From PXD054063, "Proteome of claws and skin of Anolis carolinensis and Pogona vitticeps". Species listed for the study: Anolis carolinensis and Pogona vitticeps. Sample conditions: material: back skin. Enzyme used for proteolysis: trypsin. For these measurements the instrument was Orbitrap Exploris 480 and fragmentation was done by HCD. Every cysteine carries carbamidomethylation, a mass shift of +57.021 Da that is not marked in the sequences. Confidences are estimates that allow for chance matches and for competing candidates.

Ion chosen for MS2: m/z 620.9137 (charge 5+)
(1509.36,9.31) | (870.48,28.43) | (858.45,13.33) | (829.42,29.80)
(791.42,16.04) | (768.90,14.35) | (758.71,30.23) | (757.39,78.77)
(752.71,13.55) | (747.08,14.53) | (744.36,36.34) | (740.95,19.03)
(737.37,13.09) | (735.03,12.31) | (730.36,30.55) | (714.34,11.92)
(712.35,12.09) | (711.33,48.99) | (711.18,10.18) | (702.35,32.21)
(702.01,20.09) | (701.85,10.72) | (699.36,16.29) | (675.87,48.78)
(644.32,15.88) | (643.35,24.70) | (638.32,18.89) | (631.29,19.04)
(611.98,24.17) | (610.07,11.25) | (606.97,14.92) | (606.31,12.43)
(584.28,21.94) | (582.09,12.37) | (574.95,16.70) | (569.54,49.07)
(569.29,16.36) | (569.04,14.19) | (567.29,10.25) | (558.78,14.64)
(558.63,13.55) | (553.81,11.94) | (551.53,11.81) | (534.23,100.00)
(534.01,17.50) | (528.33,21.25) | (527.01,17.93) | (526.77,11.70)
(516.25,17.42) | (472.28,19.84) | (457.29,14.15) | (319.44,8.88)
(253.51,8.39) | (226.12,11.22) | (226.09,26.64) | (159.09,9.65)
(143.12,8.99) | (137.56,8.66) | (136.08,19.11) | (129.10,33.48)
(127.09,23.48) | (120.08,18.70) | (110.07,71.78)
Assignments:
imm(H): 110.07
imm(F): 120.08
y1-H2O: 129.10
imm(W): 159.09
y4: 457.29
y5: 528.33
b4: 534.23
y10(2+): 553.81
y14(3+): 558.63
b14(3+): 584.28
b5: 631.29
y6: 643.35
y12(2+): 675.87
b17(3+): 711.33
y18(3+): 712.35
b12(2+): 714.34
b6: 730.36
b18(3+): 744.36
y7: 757.39
y13(2+): 768.90
b7: 829.42
y8: 870.48
Potential peptides:
1. RFDDPVVHSDMKHWPFHVINDAGRPK [99%]
Calculated monoisotopic mass: 3099.5250 Da | Error: +2.3 ppm | Explained intensity: 51% | Cleavages seen: 15 of 25 | Source protein: Heat shock cognate 71 kDa protein-like (LOC110089618, A0A6J0VCT5) | Organism: Pogona vitticeps | Residues the ladder does not order: R1-D4, S9-K12, P15-F16, G23-K26